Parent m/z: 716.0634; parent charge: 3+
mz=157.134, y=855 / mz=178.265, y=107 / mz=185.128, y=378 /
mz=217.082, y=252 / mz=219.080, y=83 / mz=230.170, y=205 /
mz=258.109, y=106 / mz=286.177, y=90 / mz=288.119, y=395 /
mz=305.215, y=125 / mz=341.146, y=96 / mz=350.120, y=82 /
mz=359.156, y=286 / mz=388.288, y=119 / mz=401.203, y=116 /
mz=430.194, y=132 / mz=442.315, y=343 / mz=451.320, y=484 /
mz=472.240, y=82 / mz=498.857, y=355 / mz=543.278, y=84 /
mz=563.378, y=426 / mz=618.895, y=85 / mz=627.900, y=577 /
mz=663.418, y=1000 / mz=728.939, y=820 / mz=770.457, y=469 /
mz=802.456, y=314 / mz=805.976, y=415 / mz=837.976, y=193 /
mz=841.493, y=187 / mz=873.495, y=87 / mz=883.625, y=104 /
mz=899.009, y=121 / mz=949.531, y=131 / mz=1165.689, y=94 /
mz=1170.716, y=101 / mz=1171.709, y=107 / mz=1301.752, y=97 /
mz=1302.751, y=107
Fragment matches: y1 451.320 | y2 883.625 | y2++ 442.315 | y3++ 498.857 | y4++ 563.378 | y5++ 627.900 | y6++ 663.418 | y7++ 728.939 | y8++ 802.456 | y9++ 837.976 | y10++ 873.495 | b2 185.128 | b3 286.177 | b4 401.203 | b5 472.240 | b6 543.278 | y5-H2O++ 618.895 | y8-CH4SO++ 770.457 | y9-CH4SO++ 805.976 | y10-CH4SO++ 841.493 | a2 157.134 | internal TD 217.082 | internal AM(+15.99) 219.080 | internal DAA 258.109 | internal TDA 288.119 | internal AM(+15.99)M 350.120 | internal TDAA 359.156 | whole tag 305.215
Putative peptide: AITDAAM(+15.99)MAEELK(+304.21)K(+304.21) - very likely, 95%
PTMs: oxidation on M7, a TMTpro tag on K13 and a TMTpro tag on K14
Elemental formula: C80[13C]14H162N18[15N]4O29S2
Explained intensity: 86%
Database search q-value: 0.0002

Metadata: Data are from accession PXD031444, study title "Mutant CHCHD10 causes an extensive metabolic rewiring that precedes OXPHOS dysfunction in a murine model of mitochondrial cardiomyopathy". organism=Mus musculus. The study asks how mutant CHCHD10 drives metabolic rewiring and the mitochondrial integrated stress response in the heart before bioenergetic failure. Heart tissue from CHCHD10 knock-in mutant mice and wild-type controls was profiled by proteomics. Sample details: material: heart. Digestion protease: trypsin. Peptides were fragmented with HCD and the spectra were recorded on Orbitrap Fusion Lumos.